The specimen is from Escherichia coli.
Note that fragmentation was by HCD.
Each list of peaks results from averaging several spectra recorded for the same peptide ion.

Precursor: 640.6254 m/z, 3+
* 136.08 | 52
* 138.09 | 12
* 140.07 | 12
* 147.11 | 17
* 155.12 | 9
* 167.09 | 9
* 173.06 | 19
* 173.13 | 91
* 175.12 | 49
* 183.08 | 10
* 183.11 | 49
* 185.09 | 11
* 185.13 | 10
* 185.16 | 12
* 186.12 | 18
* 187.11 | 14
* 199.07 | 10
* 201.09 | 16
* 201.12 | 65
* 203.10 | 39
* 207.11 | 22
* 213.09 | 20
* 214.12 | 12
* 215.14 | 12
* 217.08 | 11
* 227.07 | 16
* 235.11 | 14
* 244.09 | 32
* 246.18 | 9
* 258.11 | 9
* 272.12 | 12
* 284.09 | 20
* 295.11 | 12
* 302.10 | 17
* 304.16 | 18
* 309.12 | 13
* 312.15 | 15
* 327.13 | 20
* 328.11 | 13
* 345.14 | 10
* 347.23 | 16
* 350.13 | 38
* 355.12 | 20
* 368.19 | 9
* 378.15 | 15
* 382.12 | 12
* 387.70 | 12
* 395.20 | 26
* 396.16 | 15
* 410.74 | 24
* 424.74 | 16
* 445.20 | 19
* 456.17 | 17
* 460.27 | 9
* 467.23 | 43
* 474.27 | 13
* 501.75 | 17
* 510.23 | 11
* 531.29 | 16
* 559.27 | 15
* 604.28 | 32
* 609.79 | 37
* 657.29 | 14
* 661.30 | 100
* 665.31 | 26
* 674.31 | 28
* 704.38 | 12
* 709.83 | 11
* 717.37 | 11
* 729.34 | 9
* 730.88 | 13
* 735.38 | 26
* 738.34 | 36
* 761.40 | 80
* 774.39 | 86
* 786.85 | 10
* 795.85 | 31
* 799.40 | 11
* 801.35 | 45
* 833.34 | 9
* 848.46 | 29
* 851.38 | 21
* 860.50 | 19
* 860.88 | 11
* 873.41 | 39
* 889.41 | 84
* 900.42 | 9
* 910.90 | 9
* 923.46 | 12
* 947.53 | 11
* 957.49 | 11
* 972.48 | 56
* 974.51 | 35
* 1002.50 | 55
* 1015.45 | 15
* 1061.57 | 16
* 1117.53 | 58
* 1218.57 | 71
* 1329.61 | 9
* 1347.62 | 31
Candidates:
1. VTEDGAETDLDLGHYER (99%)
Modifications: none; Formula: C80H122N22O33; Calculated monoisotopic mass: 1918.8545 Da; Matched intensity: 54%; Species: Escherichia coli; Stretches of unproven order: none
Peak identities: {"136.08": "imm Y", "173.06": "internal DG", "173.13": "a2", "175.12": "y1", "183.08": "internal AE-H2O", "183.11": "b2-H2O", "199.07": "internal TD-H2O", "201.09": "internal AE", "201.12": "b2", "217.08": "internal TD", "244.09": "internal DGA", "258.11": "internal GAE", "284.09": "internal EDG-H2O", "302.10": "internal EDG", "304.16": "y2", "312.15": "b3-H2O", "387.70": "y6^2", "445.20": "b4", "467.23": "y3", "501.75": "y8^2", "559.27": "y9^2", "604.28": "y4", "609.79": "y10^2", "661.30": "y5", "665.31": "y11-H2O^2", "674.31": "y11^2", "709.83": "y12^2", "729.34": "y13-H2O^2", "738.34": "y13^2", "774.39": "y6", "786.85": "y14-H2O^2", "795.85": "y14^2", "889.41": "y7", "910.90": "y16^2", "1002.50": "y8", "1117.53": "y9", "1218.57": "y10", "1329.61": "y11-H2O", "1347.62": "y11"}